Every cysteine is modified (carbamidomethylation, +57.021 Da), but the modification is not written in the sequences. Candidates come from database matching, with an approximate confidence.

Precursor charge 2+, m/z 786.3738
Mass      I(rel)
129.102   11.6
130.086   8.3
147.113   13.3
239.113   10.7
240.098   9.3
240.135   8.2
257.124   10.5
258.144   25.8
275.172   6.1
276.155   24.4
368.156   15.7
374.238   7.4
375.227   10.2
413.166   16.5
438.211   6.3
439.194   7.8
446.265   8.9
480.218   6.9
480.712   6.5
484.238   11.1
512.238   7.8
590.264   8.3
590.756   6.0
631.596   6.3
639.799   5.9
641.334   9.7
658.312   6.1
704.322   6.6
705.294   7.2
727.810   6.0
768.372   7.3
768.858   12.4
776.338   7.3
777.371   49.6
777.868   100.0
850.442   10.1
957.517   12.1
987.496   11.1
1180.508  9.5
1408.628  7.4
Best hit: QQQAEHATTMAVEK, probability 0.90
Theoretical neutral mass: 1570.7410 Da | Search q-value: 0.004 | Protein's organism: Mus musculus | Stretches of unproven order: Q3-E5, A7-M10
Fragment annotation: 129.102 = y1-H2O; 130.086 = y1-NH3; 147.113 = y1; 239.113 = b2-H2O; 240.098 = b2-NH3; 257.124 = b2; 258.144 = y2-H2O; 276.155 = y2; 368.156 = b3-NH3; 375.227 = y3; 438.211 = b4-H2O; 439.194 = b4-NH3; 446.265 = y4; 590.264 = b11-H2O^2; 590.756 = b11-NH3^2; 639.799 = b12-H2O^2; 658.312 = y12^2; 704.322 = b6-H2O; 705.294 = b6-NH3; 776.338 = b7-NH3; 777.371 = precursor-H2O^2; 777.868 = precursor-NH3^2; 850.442 = y8; 987.496 = y9; 1180.508 = b11-NH3; 1408.628 = b13-NH3

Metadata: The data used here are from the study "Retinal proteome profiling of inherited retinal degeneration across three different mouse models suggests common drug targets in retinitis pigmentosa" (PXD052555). The sample is from Mus musculus. Frozen retinas ground in liquid nitrogen, lysed in SDC buffer, reduced with TCEP, alkylated with chloroacetamide, digested with Lys-C and trypsin, desalted on C18; label-free DDA LC-MS/MS on Q Exactive, MaxQuant/MaxLFQ quantification. Digestion enzyme: trypsin. The fragmentation method was HCD, and the measurements were made on Q Exactive.